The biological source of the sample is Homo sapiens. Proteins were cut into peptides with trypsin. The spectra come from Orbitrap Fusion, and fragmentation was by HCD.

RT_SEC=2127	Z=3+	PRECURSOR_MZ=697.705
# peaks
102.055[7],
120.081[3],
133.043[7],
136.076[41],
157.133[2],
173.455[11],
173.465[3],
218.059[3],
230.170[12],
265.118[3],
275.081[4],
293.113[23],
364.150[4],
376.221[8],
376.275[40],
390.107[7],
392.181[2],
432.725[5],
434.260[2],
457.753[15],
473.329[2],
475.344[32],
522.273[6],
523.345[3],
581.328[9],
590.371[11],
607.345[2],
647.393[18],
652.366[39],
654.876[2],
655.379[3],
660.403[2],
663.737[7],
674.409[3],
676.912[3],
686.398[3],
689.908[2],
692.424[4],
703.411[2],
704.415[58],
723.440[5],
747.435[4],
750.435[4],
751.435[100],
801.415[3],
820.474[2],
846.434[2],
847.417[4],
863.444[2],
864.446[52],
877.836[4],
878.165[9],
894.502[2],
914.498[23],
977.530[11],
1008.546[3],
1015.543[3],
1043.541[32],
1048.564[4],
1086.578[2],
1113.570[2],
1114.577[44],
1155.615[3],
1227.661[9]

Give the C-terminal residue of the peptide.
Lysine (K).

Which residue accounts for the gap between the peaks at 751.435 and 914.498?
Here the gap is 163.063, a match for tyrosine (Y) with its residue mass of 163.063.

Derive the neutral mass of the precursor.
2090.093 Da, from (m/z − 1.00728) × 3.

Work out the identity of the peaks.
[(376.275, "y1"), (475.344, "y2"), (590.371, "y3"), (647.393, "y4"), (704.415, "y5"), (864.446, "y6"), (432.725, "y6++"), (977.530, "y7"), (1048.564, "y8"), (434.260, "b2"), (581.328, "b3"), (652.366, "b4"), (751.435, "b5"), (914.498, "b6"), (1043.541, "b7"), (1114.577, "b8"), (1227.661, "b9"), (686.398, "y5-H2O"), (846.434, "y6-H2O"), (847.417, "y6-NH3"), (723.440, "a5"), (1015.543, "a7"), (1086.578, "a8"), (218.059, "internal C[+57.0215]G"), (265.118, "internal YE-CO"), (275.081, "internal C[+57.0215]GG"), (293.113, "internal YE"), (364.150, "internal YEA"), (390.107, "internal C[+57.0215]GGD"), (392.181, "internal VYE"), (102.055, "imm E"), (120.081, "imm F"), (133.043, "imm C(cam)"), (136.076, "imm Y"), (230.170, "whole tag")]

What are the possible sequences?
[+229.1629]-GFFAVYEAIC[+57.0215]GGDVK[+229.1629]
Probability correct: 99%

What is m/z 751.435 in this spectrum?
Identity of m/z 751.435: b5 - the first 5 residues (GFFAV), charge 1+.

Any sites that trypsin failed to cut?
None.

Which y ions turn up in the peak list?
y1, y2, y3, y4, y5, y6, y7 and y8.